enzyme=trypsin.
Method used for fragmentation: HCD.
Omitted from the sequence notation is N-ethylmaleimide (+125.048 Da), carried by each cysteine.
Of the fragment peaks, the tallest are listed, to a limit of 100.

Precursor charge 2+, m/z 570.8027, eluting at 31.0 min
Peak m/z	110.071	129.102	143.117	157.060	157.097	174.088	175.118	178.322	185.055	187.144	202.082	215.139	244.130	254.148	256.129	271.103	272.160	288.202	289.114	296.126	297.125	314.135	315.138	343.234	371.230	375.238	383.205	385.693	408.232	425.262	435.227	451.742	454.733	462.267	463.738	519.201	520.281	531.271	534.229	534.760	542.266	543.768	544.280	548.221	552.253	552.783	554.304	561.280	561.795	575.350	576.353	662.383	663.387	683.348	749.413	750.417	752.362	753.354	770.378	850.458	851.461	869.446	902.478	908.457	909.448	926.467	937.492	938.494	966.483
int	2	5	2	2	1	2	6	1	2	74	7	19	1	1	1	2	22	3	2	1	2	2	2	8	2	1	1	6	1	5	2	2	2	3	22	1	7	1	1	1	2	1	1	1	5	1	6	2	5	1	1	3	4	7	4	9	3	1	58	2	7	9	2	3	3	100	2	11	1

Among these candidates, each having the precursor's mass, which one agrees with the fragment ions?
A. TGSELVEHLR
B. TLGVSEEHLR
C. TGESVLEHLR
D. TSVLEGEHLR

Option: B; peptide: TLGVSEEHLR.

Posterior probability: 99%
What each peak is: Imm-H 110.071, int(GV-CO) 129.102, int(GV) 157.097, y1 175.118, a2 187.144, b2 215.139, int(GVS) 244.130, b3-H2O 254.148, b3 272.160, y2 288.202, a4 343.234, b4 371.230, y6++ 385.693, y3-NH3 408.232, y3 425.262, y7++ 435.227, y8-H2O++ 454.733, y8++ 463.738, y9++ 520.281, y4 554.304, precursor-H2O++ 561.795, y5 683.348, y6-H2O 752.362, y6-NH3 753.354, y6 770.378, y7 869.446, y8-H2O 908.457, y8-NH3 909.448, y8 926.467, a9 938.494, b9 966.483
Probably mixed in: SNSTSSLSSLR, charge 2, m/z 569.79; its peaks: b2 202.082, b3 289.114, y4 462.267, y5 575.350, y6 662.383, y7 749.413, y8 850.458, y9 937.492